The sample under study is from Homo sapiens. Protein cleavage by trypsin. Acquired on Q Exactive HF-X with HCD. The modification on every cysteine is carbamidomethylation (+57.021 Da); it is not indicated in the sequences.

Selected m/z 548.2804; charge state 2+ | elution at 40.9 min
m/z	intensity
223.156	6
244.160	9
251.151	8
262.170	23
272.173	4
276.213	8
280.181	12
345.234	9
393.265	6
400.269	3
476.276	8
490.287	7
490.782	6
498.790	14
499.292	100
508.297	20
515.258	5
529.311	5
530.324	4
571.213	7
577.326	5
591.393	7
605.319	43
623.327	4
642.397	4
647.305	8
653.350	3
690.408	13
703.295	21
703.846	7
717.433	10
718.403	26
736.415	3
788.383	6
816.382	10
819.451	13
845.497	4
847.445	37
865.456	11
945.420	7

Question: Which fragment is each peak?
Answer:
280.181 → y2+ +EK[+4.0251]
393.265 → y3+ +I
653.350 → y5+ +ME
276.213 → b2+ +R[+6.0201]L
703.295 → b5+ +S[+79.9663]ME
816.382 → b6+ +I
945.420 → b7+ +E
262.170 → y2-H2O+
345.234 → b3-H3PO4+
476.276 → b4-H3PO4+
605.319 → b5-H3PO4+
718.403 → b6-H3PO4+
847.445 → b7-H3PO4+
788.383 → a6+
499.292 → prec-H3PO4++

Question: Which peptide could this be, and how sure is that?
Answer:
#1 R[+6.0201]LS[+79.9663]MEIEK[+4.0251]: 0.99

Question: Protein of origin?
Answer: Merlin (NF2, P35240), residues 516 to 523.

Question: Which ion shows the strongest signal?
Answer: The ion at m/z 499.292 is prec-H3PO4++, corresponding to the whole peptide after loss of phosphoric acid.